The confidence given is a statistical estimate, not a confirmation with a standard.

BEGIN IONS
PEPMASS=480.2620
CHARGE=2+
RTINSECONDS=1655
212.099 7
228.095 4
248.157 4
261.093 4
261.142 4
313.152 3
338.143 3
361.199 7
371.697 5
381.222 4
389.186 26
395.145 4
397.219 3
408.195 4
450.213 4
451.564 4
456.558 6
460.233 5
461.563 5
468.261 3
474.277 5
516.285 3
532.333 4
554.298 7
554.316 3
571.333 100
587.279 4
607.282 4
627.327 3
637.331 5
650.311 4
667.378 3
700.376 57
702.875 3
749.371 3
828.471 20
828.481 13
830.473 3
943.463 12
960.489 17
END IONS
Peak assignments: 361.199 is y2+, 474.277 is y3+, 571.333 is y4+, 700.376 is y5+, 828.471 is y6+, 389.186 is b3+, 554.316 is y4-NH3+
Candidate sequences:
1. MKEPIWR (confident)
Modified residues: none
Elemental formula: C44H70N12O10S
Calculated monoisotopic mass: 958.5059 Da
Precursor error: +3.7 ppm
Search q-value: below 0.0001
Measured neutral mass: 958.509 Da
Order not shown by the fragments: W6-R7

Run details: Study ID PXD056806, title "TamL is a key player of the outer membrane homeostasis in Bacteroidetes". Sample species: Flavobacterium johnsoniae. Sample conditions: medium: CYE medium. Cleaved with trypsin. Data were collected on timsTOF Pro.